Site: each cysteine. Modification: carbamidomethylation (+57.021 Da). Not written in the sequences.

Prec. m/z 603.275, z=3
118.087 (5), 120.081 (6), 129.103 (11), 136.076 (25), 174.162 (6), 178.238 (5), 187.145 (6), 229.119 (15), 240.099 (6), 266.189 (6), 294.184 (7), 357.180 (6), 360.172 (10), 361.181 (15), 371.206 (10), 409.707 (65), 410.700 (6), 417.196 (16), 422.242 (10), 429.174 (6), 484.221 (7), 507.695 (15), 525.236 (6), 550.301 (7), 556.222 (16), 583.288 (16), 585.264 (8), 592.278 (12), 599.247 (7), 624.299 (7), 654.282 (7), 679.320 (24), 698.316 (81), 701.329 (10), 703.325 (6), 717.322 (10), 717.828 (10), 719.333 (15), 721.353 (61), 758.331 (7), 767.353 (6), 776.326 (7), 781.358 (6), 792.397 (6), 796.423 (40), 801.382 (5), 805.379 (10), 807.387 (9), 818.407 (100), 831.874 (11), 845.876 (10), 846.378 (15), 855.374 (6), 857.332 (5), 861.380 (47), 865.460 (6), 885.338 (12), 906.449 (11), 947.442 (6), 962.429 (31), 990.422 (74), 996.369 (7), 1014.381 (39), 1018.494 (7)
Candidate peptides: unknown

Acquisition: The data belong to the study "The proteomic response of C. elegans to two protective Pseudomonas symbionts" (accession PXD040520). Sample species: Caenorhabditis elegans. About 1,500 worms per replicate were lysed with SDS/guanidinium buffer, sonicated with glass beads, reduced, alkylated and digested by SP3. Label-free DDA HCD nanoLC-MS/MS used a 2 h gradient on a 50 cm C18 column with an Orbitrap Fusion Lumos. Conditions of this sample: material: whole body; genotype: wild type; treatment: Pseudomonas lurida MYb11; time: 12 h post L4 (young adult); medium: peptone-free medium plates. The protease here was trypsin. MS instrument: Orbitrap Fusion Lumos | fragmentation: HCD.